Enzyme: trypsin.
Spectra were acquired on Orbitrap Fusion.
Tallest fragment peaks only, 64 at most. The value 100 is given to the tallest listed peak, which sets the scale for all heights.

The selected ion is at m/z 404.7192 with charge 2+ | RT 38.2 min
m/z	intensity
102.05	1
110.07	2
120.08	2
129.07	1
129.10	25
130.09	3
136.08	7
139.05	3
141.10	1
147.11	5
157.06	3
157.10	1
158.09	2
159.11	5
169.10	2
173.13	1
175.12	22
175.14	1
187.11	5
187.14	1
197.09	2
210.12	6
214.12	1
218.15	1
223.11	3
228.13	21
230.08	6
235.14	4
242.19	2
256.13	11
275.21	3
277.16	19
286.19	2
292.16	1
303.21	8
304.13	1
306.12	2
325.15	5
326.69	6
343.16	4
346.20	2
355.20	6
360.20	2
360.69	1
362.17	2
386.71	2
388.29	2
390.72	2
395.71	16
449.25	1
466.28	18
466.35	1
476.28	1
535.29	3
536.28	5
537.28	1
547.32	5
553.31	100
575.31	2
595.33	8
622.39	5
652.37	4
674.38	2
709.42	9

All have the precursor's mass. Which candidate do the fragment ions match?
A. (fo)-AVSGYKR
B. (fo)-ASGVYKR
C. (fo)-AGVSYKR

Option: C; peptide: (fo)-AGVSYKR.

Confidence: 90%
Interpreted peaks: 129.07 a2, 129.10 internal GV-CO, 136.08 imm Y, 139.05 b2-H2O, 157.06 b2, 157.10 internal GV, 158.09 y1-NH3, 159.11 internal VS-CO, 169.10 internal VS-H2O, 175.12 y1, 187.11 internal VS, 228.13 a3, 256.13 b3, 277.16 y4++, 286.19 y2-NH3, 292.16 internal YK, 303.21 y2, 325.15 b4-H2O, 326.69 y5++, 343.16 b4, 346.20 y6-H2O++, 355.20 y6++, 395.71 parent-H2O++, 449.25 y3-NH3, 466.28 y3, 535.29 y4-H2O, 536.28 y4-NH3, 553.31 y4, 652.37 y5